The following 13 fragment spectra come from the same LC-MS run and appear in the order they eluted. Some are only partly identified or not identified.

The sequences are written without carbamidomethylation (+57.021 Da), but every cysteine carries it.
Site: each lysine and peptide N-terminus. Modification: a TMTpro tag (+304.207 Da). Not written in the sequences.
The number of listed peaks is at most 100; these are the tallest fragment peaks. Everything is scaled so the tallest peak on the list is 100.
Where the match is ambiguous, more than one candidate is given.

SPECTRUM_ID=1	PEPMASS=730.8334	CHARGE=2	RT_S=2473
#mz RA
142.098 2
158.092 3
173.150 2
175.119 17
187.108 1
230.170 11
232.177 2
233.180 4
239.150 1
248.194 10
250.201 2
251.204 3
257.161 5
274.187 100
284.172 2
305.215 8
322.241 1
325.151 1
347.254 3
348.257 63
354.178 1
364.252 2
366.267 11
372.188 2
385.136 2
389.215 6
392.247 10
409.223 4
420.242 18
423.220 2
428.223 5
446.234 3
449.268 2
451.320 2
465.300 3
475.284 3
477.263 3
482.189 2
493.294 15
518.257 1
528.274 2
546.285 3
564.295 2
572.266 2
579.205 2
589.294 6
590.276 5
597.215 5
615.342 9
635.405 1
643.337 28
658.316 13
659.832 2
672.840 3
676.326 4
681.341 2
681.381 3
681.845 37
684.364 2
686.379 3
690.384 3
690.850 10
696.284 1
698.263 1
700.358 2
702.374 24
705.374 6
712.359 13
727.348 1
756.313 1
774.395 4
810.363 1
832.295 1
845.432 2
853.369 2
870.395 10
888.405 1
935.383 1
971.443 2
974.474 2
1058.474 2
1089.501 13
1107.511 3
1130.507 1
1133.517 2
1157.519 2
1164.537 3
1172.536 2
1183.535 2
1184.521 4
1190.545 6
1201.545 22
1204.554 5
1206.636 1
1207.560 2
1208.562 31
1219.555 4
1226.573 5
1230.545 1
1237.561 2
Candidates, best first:
#1 STPDS[Phospho]AEDVR, 0.99
Mods: phosphorylation on S5; Elemental formula: C50[13C]7H95N14[15N]2O26P; Error: +0.4 ppm; Taxon: Mus musculus; Stretches of unproven order: P3-D4
Assigned peaks:
274.19	y2
681.85	precursor-H3PO4²⁺
175.12	y1
493.29	b2
658.32	y6-H3PO4
1089.50	b8-H3PO4
870.40	y8-H3PO4
392.25	b1
305.22	whole tag
589.29	y5
389.22	y3
705.37	b4
257.16	y2-NH3
774.40	b5-H3PO4
475.28	b2-H2O
465.30	a2
158.09	y1-NH3
971.44	y9-H3PO4
974.47	b7-H3PO4
845.43	b6-H3PO4
372.19	y3-NH3
364.25	a1
572.27	y5-NH3
518.26	y4

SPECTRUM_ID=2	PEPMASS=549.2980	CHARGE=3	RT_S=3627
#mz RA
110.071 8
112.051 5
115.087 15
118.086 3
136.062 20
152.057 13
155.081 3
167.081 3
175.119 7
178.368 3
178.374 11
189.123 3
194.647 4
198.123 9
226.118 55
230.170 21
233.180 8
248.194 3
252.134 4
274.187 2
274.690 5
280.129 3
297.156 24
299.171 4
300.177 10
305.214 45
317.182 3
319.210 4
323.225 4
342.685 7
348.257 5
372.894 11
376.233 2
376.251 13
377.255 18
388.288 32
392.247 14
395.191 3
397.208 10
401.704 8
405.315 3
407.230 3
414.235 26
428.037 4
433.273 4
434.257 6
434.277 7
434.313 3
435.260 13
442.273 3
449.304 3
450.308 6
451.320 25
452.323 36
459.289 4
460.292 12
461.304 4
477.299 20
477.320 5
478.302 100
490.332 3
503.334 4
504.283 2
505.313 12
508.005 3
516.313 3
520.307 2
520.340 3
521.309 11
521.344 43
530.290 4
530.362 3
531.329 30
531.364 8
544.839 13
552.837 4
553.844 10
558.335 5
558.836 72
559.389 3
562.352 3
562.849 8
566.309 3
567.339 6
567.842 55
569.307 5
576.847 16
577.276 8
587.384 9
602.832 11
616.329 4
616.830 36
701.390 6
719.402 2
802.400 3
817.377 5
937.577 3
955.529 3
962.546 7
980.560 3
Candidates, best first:
#1 SSS[Phospho]PGKPQAV, 0.35
#2 SS[Phospho]SPGKPQAV, 0.10
Assigned peaks, taking the likeliest candidate:
567.84	b6-H3PO4²⁺
305.21	whole tag
616.83	b6²⁺
414.24	y4
392.25	b1
397.21	y4-NH3
299.17	y3-H2O
118.09	y1
317.18	y3
189.12	y2

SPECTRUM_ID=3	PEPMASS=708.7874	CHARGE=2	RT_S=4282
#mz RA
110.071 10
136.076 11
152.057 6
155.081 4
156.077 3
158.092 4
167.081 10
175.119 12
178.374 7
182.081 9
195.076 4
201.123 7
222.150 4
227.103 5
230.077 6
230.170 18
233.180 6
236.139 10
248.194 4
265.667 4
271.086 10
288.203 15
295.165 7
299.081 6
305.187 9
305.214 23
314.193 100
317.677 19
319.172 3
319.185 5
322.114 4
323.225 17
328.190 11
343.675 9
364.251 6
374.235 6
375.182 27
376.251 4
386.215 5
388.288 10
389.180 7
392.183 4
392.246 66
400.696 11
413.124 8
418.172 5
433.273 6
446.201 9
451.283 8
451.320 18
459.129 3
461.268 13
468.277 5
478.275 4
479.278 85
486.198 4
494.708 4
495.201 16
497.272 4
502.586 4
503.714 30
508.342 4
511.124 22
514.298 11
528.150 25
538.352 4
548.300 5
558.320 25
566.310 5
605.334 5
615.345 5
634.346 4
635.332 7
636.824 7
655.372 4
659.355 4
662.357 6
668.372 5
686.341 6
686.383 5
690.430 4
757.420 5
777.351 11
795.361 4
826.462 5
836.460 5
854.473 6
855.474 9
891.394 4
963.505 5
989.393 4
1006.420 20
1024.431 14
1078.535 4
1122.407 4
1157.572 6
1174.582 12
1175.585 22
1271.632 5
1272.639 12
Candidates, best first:
#1 SSSS[Phospho]CNDLY, 0.98
Mods: phosphorylation on S4; Elemental formula: C48[13C]7H87N12[15N]2O25PS; Error: +0.1 ppm; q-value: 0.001; Taxon: Mus musculus; Stretches of unproven order: S4-D7
Assigned peaks:
479.28	b2
392.25	b1
305.21	whole tag
1024.43	b7-H3PO4
461.27	b2-H2O
136.08	immonium Y
182.08	y1
451.28	a2
635.33	b4-H3PO4
295.17	y2
364.25	a1
548.30	b3-H2O
566.31	b3
392.18	y3-H2O
1122.41	b7
795.36	b5-H3PO4

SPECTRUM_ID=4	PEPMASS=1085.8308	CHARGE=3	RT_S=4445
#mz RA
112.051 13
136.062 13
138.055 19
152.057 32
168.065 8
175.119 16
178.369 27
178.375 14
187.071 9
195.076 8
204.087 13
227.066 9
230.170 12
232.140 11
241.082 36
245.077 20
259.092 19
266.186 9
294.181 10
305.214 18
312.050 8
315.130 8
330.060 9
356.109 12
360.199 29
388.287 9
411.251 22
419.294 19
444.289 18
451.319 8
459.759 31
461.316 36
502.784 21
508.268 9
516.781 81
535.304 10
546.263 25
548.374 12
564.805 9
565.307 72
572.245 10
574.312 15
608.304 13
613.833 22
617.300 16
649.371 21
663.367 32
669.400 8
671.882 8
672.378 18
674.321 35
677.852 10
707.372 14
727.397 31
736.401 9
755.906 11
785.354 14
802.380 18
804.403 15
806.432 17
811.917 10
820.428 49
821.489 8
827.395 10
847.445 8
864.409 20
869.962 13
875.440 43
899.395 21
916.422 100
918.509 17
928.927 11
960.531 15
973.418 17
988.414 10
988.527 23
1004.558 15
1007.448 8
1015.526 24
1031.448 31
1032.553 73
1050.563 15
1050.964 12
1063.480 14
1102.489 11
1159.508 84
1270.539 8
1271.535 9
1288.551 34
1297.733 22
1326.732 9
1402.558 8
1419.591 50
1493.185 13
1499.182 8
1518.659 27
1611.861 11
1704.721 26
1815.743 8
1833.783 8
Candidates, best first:
#1 RPQYS[Phospho]NPPVQGEVMEGADNQGAGEQGR, 0.99
Mods: phosphorylation on S5; Elemental formula: C125[13C]7H209N40[15N]2O50PS; Error: -0.9 ppm; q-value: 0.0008; Taxon: Mus musculus; Stretches of unproven order: P2-N6, P7-Q10, G11-E12, G23-E24
Assigned peaks:
916.42	y9
1159.51	y12
516.78	b6-H3PO4²⁺
1032.55	b6-H3PO4
565.31	b7-H3PO4²⁺
1419.59	y14
820.43	b12-H3PO4²⁺
461.32	b1
674.32	y7
1288.55	y13
663.37	b9-H3PO4²⁺
727.40	b10-H3PO4²⁺
459.76	b5-H3PO4²⁺
1031.45	y10
360.20	y3
1518.66	y15
1704.72	y17
546.26	y5
613.83	b8-H3PO4²⁺
899.40	y9-NH3
802.38	y8
305.21	whole tag
918.51	b5-H3PO4
617.30	y6
175.12	y1
1063.48	y21²⁺
785.35	y8-NH3
608.30	internal PPVQGE
869.96	b13-H3PO4²⁺
755.91	b11-H3PO4²⁺
232.14	y2
1102.49	y11
294.18	internal PPV
1271.54	y13-NH3
187.07	internal GE
1270.54	y13-H2O
669.40	b3-NH3
315.13	internal QGE
1815.74	y18-NH3
1402.56	y14-NH3

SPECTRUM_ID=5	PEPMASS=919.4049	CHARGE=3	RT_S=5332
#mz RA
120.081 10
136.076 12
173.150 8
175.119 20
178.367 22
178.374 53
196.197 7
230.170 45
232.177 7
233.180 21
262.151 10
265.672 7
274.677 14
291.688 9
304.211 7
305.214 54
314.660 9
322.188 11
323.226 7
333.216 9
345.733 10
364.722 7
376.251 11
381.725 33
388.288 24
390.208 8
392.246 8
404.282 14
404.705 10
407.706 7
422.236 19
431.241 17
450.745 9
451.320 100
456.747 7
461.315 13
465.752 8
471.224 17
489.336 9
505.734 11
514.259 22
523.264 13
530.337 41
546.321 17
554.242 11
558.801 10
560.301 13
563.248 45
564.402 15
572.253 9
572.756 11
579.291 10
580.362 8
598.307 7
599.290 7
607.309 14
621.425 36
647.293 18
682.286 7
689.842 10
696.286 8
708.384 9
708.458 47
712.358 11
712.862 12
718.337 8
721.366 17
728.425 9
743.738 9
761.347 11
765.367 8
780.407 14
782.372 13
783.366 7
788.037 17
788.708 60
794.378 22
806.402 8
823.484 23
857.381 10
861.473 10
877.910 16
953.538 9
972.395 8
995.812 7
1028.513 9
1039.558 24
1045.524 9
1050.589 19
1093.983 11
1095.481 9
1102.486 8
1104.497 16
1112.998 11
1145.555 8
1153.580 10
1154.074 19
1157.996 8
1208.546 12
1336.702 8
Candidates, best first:
#1 RS[Phospho]PTDS[Phospho]DVS[Phospho]LDSEDSGLK, 0.90
#2 RS[Phospho]PTDSDVS[Phospho]LDS[Phospho]EDSGLK, 0.05
Mods: phosphorylation on S2, phosphorylation on S6 and phosphorylation on S9; Elemental formula: C92[13C]14H179N24[15N]4O50P3; Error: +1.4 ppm; Stretches of unproven order: P3-D5, S6-D11, S12-E13
Assigned peaks, taking the likeliest candidate:
451.32	y1
305.21	whole tag
708.46	y4
563.25	b7-H3PO4²⁺
530.34	b2-H3PO4
621.43	y3
1039.56	y7
823.48	y5
422.24	b5-H3PO4²⁺
471.22	b5²⁺
564.40	y2
461.32	b1
505.73	b6-H3PO4²⁺
404.71	b4-H2O²⁺
314.66	b2²⁺
696.29	b9-H3PO4²⁺
1336.70	y10-H3PO4
364.72	b4-H3PO4²⁺
265.67	b2-H3PO4²⁺

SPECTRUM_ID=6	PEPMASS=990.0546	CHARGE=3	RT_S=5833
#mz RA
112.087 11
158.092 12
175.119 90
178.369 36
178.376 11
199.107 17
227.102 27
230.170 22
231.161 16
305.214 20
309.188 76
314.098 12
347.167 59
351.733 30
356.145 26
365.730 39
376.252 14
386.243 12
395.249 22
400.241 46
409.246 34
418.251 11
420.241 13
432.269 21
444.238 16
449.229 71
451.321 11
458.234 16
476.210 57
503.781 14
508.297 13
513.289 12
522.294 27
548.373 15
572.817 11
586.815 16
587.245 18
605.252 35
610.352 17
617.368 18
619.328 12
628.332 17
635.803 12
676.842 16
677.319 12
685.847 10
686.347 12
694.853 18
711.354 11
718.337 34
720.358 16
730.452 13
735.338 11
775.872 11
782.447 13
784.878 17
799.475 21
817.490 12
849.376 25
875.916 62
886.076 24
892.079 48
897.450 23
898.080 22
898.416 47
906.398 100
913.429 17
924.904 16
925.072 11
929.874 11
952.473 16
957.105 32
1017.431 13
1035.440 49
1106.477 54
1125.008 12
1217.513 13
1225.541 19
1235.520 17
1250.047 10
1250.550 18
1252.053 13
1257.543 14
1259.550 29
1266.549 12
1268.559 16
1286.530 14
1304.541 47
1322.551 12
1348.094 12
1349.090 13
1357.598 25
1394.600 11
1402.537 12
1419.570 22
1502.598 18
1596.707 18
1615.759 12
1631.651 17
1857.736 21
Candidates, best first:
#1 RSS[Phospho]LSPEET[Phospho]DS[Phospho]EAEGMLEEGDR, 0.70
#2 RS[Phospho]SLSPEET[Phospho]DS[Phospho]EAEGMLEEGDR, 0.25
Taxon: Mus musculus
Assigned peaks, taking the likeliest candidate:
906.40	y8
175.12	y1
309.19	b3-H3PO4²⁺
449.23	b5-H2O²⁺
347.17	y3
476.21	y4
1106.48	y10
1035.44	y9
1304.54	y12-H3PO4
365.73	b4-H3PO4²⁺
605.25	y5
409.25	b5-H3PO4²⁺
718.34	y6
227.10	internal PE
522.29	b7-H3PO4²⁺
356.15	internal PEE
849.38	y7
897.45	b5-H2O
1419.57	y13-H3PO4
305.21	whole tag
587.25	y5-H2O
617.37	b3-H3PO4
1235.52	y11
199.11	internal PE-CO
458.23	b5²⁺
231.16	b1²⁺
586.82	b8-H3PO4²⁺
730.45	b4-H3PO4
1017.43	y9-H2O
1217.51	y11-H2O
635.80	b8²⁺
817.49	b5-H3PO4
677.32	b9-H3PO4²⁺
158.09	y1-NH3
112.09	immonium R-NH3

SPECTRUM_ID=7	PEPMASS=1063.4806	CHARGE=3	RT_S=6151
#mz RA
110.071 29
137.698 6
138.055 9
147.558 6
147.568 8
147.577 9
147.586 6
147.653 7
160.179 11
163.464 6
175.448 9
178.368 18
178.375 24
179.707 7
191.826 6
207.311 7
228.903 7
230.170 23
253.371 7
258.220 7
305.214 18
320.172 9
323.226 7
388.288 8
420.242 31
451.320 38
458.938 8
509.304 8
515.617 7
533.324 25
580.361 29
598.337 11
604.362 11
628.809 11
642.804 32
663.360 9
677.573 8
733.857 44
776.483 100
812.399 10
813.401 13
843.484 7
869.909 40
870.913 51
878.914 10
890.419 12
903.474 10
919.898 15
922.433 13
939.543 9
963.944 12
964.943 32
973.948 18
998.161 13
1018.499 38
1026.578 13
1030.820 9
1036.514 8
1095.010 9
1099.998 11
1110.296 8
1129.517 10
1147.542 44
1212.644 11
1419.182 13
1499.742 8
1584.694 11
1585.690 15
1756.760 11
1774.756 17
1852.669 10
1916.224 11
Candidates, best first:
#1 DIAS[Phospho]ETDEHLS[Phospho]PTDGESYPVEK selected as M+1, 0.50
#2 DIASET[Phospho]DEHLS[Phospho]PTDGESYPVEK selected as M+1, 0.40
Taxon: Mus musculus
Assigned peaks, taking the likeliest candidate:
776.48	y4
1147.54	b8-H3PO4
1018.50	b7-H3PO4
451.32	y1
642.80	b9-H3PO4²⁺
420.24	b1
580.36	y2
110.07	immonium H
533.32	b2
305.21	whole tag
1026.58	y6
1212.64	y8
604.36	b3
903.47	b6-H3PO4
939.54	y5

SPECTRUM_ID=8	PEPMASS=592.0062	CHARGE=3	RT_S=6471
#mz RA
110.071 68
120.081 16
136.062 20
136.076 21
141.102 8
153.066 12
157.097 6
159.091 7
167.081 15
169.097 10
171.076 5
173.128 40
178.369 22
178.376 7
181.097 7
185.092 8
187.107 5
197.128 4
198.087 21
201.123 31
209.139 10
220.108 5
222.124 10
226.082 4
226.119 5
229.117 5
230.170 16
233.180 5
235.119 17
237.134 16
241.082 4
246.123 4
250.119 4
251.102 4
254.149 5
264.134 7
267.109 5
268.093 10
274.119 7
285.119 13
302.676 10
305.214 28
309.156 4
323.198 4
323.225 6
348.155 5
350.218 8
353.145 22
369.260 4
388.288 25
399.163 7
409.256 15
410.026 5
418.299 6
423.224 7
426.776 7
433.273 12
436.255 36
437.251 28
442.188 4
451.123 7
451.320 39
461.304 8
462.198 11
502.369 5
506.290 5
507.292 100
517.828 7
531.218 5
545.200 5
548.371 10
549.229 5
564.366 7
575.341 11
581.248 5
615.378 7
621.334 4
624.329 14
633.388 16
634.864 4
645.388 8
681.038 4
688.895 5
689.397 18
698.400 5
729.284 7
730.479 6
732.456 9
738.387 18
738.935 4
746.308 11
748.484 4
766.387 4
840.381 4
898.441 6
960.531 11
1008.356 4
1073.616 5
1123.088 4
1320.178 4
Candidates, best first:
#1 MAPPIDDLS[Dehydrated]PK, 0.85
Mods: dehydration on S9; Elemental formula: C68[13C]14H134N14[15N]4O22S; Error: -1.4 ppm; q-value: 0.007; Taxon: Mus musculus; Stretches of unproven order: L8-S9
Assigned peaks:
507.29	b2
451.32	y1
436.26	b1
305.21	whole tag
960.53	y6
548.37	y2
730.48	y4
1073.62	y7

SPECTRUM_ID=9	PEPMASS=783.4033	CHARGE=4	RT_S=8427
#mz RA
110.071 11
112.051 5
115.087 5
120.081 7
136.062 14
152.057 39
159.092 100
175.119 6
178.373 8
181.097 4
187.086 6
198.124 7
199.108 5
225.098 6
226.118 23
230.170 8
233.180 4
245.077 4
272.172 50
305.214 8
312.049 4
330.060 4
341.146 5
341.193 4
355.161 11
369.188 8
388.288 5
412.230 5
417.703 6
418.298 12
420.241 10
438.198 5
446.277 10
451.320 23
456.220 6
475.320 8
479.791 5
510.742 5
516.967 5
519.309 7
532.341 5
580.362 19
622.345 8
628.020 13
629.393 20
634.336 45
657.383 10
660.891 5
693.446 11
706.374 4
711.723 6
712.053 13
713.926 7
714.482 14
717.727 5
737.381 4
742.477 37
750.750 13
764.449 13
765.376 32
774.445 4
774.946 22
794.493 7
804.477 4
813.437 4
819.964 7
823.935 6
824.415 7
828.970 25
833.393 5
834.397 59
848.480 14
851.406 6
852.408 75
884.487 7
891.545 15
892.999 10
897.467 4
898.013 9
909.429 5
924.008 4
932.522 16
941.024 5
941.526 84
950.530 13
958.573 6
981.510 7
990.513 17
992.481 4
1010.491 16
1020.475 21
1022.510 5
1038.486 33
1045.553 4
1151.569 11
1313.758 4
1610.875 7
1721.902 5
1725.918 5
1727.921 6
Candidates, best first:
#1 DVDMSWIPQETLNQINKAS[Phospho]PR, 0.99
Mods: phosphorylation on S19; Elemental formula: C121[13C]14H219N32[15N]4O44PS; Error: +0.8 ppm; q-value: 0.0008; Taxon: Mus musculus; Stretches of unproven order: P8-E10, T11-L12, N13-S19
Assigned peaks:
159.09	immonium W
941.53	y14-H3PO4²⁺
852.41	b5
834.40	b5-H2O
272.17	y2
634.34	b3
1038.49	b6
765.38	b4
828.97	y12-H3PO4²⁺
226.12	internal PQ
1020.48	b6-H2O
990.51	y14²⁺
1010.49	a6
764.45	y11-H3PO4²⁺
355.16	internal PQE
1151.57	b7
893.00	y13-H3PO4²⁺
420.24	b1
657.38	y9-H3PO4²⁺
305.21	whole tag
824.42	a5
198.12	internal PQ-CO
713.93	y10-H3PO4²⁺
981.51	y14-H2O²⁺
519.31	b2
175.12	y1
958.57	y6-H3PO4
412.23	y4-H3PO4
479.79	y6-H3PO4²⁺
706.37	y9²⁺
341.19	y3-H3PO4
1313.76	y9-H3PO4
737.38	a4
813.44	y11²⁺

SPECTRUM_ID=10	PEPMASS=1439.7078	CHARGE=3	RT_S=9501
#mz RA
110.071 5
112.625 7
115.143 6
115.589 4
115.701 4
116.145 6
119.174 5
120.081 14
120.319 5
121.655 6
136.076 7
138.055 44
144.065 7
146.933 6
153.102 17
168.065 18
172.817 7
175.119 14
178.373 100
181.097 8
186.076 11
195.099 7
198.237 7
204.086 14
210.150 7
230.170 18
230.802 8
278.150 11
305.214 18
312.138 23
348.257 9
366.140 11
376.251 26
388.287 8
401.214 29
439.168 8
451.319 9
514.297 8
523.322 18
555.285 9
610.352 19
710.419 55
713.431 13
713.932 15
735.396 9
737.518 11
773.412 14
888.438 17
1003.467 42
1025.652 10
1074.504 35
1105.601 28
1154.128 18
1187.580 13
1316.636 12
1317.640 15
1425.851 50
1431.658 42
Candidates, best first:
#1 AFSYDDALEDPAPMT[Phospho]PPPSDMGSIPWKPVIPER selected as M+2, 0.98
Mods: phosphorylation on T15; Elemental formula: C180[13C]14H295N40[15N]4O60PS2; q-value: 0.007; Stretches of unproven order: P11-T15, P17-I24, P25-K27, P28-V29, P31-E32
Assigned peaks:
710.42	y6
1425.85	y9
1003.47	b6
1431.66	b10
1074.50	b7
401.21	y3
1105.60	y17²⁺
376.25	b1
610.35	b3
305.21	whole tag
523.32	b2
1154.13	y18²⁺
888.44	b5
1317.64	b9+i
713.93	y9²⁺+i
773.41	b4
175.12	y1
120.08	immonium F
1187.58	b8
713.43	y9²⁺
1316.64	b9
1025.65	internal PWKPVI
348.26	a1
514.30	y4
136.08	immonium Y

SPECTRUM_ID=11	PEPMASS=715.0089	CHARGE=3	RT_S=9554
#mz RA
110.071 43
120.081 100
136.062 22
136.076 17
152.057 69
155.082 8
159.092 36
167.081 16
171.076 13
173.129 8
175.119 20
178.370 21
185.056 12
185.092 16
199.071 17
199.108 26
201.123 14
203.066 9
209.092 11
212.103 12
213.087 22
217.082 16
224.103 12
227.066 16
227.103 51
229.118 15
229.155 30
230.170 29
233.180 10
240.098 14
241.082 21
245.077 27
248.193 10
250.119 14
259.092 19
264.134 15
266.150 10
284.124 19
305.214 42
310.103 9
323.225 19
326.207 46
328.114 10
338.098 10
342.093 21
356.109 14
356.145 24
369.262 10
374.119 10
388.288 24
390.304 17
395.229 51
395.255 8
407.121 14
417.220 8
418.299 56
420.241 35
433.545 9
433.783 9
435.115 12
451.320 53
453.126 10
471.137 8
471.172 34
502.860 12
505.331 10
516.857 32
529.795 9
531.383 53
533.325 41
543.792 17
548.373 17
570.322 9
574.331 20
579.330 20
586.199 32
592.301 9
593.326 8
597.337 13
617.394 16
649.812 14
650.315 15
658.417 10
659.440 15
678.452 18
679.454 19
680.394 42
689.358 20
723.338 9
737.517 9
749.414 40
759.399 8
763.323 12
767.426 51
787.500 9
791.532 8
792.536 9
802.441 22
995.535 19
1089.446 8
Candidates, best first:
#1 DLFSLDSEGPSPTS[Phospho]PPL, 0.55
#2 DLFSLDSEGPS[Phospho]PTSPPL, 0.15
#3 DLFSLDS[Phospho]EGPSPTSPPL, 0.05
Assigned peaks, taking the likeliest candidate:
120.08	immonium F
767.43	b4
395.23	y4-H3PO4
326.21	y3
680.39	b3
305.21	whole tag
533.33	b2
749.41	b4-H2O
420.24	b1
229.16	y2
284.12	internal EGP
995.54	b6
505.33	a2
593.33	y6-H3PO4

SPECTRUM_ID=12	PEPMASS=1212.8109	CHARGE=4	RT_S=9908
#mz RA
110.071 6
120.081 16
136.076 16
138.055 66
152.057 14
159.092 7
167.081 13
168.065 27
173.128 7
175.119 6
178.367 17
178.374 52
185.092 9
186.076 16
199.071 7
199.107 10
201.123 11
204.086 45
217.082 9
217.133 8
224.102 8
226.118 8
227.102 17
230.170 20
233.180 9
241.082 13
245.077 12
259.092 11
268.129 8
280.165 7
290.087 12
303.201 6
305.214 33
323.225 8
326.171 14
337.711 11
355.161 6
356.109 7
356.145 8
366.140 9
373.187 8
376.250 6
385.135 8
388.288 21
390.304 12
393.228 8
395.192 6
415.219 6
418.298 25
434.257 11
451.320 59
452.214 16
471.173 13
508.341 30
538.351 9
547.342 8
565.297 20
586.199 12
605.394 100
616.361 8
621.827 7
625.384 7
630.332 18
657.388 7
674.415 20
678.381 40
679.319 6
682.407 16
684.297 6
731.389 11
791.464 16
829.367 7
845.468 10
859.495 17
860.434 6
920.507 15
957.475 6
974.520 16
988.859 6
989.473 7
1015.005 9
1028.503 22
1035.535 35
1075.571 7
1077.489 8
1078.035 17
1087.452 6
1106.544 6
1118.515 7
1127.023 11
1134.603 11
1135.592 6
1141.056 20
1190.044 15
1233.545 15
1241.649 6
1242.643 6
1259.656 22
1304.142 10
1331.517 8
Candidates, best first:
#1 IES[Phospho]DEEEDFENKVGS[Phospho]PLDYSLVDLPSTNGQS[Phospho]PGK, 0.55
#2 IES[Phospho]DEEEDFENKVGSPLDYSLVDLPS[Phospho]TNGQS[Phospho]PGK, 0.15
#3 IES[Phospho]DEEEDFENKVGSPLDYS[Phospho]LVDLPSTNGQS[Phospho]PGK, 0.15
#4 IES[Phospho]DEEEDFENKVGSPLDYSLVDLPST[Phospho]NGQS[Phospho]PGK, 0.10
Taxon: Mus musculus
Assigned peaks, taking the likeliest candidate:
605.39	y3
451.32	y1
305.21	whole tag
508.34	y2
418.30	b1
1028.50	b12-H3PO4²⁺
674.42	y4-H3PO4
859.50	y6-H3PO4
1078.04	b13-H3PO4²⁺
136.08	immonium Y
120.08	immonium F
1190.04	b15-H3PO4²⁺
1233.55	b8-H3PO4
326.17	internal PLD
390.30	a1
1127.02	b13²⁺
337.71	y4-H3PO4²⁺
731.39	b4-H3PO4
1015.01	y16-H2O²⁺
1077.49	b12²⁺
616.36	b3-H3PO4
547.34	b2
1331.52	b8
989.47	b6-H3PO4
1118.52	b7-H3PO4
829.37	b4
860.43	b5-H3PO4
303.20	y3²⁺
1087.45	b6
415.22	internal SLVD
957.48	y6
1106.54	b14-H3PO4²⁺

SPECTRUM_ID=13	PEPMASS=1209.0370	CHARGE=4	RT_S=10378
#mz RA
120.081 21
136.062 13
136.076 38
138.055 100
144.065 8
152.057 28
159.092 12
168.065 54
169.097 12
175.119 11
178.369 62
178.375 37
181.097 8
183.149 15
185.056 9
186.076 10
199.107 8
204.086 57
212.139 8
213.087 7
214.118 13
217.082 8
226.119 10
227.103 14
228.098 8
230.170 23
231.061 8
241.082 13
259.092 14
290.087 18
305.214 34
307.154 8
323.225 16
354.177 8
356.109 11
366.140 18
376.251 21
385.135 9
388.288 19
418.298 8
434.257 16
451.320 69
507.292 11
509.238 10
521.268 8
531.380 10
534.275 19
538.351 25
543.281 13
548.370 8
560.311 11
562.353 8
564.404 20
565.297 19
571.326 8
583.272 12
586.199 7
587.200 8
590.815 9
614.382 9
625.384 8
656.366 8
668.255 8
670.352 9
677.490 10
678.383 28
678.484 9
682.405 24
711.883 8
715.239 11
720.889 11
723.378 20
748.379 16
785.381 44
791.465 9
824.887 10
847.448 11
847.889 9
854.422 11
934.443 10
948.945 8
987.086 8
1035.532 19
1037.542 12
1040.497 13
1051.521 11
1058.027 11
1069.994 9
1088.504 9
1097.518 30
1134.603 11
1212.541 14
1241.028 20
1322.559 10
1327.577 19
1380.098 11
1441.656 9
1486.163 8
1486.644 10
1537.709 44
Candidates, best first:
#1 AMYDYS[Phospho]AQDEDEVSFRDGDYIVNVQPIDDGWMYGTVQR selected as M+1, 0.85
Mods: phosphorylation on S6; Elemental formula: C202[13C]7H305N50[15N]2O74PS2; Taxon: Mus musculus; Stretches of unproven order: Y5-Q25, P26-I27, G34-Q37
Assigned peaks:
1537.71	y13
785.38	b4
136.08	immonium Y
305.21	whole tag
1097.52	y9
376.25	b1
120.08	immonium F
1241.03	b19-H3PO4²⁺
723.38	y6
1327.58	y11
1212.54	y10
1040.50	y8
159.09	immonium W
175.12	y1
560.31	y5
854.42	y7
507.29	b2
1322.56	b20-H3PO4²⁺
670.35	b3
1088.50	b7-H3PO4

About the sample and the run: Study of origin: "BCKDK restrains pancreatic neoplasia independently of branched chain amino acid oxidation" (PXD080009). The sample was prepared from Mus musculus. Sample details: material: pancreas tissue; extract: phosphopeptide enrichment (Fe-NTA). Digestion of the proteins employed trypsin. Recorded with HCD fragmentation (instrument: Orbitrap Fusion Lumos).